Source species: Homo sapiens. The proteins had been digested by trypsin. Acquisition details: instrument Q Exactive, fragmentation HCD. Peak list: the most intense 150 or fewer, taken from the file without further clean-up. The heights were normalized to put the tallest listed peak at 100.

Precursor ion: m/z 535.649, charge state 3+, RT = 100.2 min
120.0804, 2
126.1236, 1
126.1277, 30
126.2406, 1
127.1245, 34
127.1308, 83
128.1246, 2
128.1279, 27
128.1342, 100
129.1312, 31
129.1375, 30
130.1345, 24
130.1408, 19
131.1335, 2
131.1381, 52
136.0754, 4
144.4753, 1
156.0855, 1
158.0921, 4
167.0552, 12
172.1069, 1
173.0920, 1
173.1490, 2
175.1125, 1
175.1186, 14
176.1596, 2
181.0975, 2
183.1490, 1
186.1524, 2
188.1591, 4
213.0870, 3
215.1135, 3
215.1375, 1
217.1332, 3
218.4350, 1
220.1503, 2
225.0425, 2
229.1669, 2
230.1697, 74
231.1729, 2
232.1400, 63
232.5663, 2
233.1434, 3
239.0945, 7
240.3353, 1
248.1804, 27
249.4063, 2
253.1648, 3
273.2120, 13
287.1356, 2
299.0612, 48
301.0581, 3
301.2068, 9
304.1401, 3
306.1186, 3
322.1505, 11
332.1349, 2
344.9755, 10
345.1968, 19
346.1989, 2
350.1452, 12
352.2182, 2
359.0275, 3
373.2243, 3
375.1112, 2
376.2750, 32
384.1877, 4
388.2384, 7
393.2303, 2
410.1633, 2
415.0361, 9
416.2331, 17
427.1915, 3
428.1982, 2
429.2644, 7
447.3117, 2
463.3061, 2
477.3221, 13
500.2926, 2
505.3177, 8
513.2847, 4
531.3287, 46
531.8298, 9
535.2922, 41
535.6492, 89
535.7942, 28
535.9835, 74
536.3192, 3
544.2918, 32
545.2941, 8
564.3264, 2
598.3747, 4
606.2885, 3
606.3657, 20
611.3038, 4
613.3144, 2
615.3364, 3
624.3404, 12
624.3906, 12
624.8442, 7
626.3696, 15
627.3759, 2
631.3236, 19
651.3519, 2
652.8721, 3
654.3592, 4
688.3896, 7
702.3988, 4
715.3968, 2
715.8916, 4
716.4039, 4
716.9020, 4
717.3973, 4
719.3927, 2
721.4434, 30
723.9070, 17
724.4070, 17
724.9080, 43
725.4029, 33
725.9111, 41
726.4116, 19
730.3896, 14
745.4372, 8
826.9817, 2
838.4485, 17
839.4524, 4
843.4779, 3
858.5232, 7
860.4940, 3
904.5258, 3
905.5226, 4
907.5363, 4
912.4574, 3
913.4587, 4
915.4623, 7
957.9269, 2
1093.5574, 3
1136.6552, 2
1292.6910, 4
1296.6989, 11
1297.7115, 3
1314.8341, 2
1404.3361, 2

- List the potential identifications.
  (+229.16)-AQDSVLRTEK(+229.16)
Match probability: 0.99
Competing matches: none

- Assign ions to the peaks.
  m/z 128.1342: reporter
m/z 535.6492: precursor+++
m/z 127.1308: reporter
m/z 535.9835: precursor+++ isotope
m/z 230.1697: tag ion
m/z 131.1381: reporter
m/z 531.3287: y(7)++
m/z 127.1245: reporter
m/z 376.2750: y(1)
m/z 544.2918: b(3)
m/z 129.1312: reporter
m/z 126.1277: reporter
m/z 129.1375: reporter
m/z 128.1279: reporter
m/z 130.1345: reporter
m/z 606.3657: y(3)
m/z 130.1408: reporter
m/z 631.3236: b(4)
m/z 730.3896: b(5)
m/z 273.2120: a(1)
m/z 301.2068: b(1)
m/z 531.8298: y(7)++ isotope
m/z 505.3177: y(2)
m/z 745.4372: y(4)-NH3
m/z 545.2941: b(3) isotope
m/z 858.5232: y(5)-NH3
m/z 429.2644: b(2)
m/z 702.3988: a(5)
m/z 652.8721: y(9)++
m/z 843.4779: b(6)
m/z 253.1648: y(2)++
m/z 536.3192: precursor+++ 2nd isotope
m/z 373.2243: y(4)-NH3++
m/z 615.3364: b(9)++
m/z 613.3144: b(4)-H2O
m/z 500.2926: b(7)++
m/z 131.1335: reporter
m/z 128.1246: reporter
m/z 231.1729: tag ion isotope
m/z 126.1236: reporter

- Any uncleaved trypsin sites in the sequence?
  1, on the C-terminal side of R7.

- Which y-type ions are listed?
  y1, y2, y3, y7 and y9.

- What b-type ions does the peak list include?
  b1, b2, b3, b4, b5, b6, b7 and b9.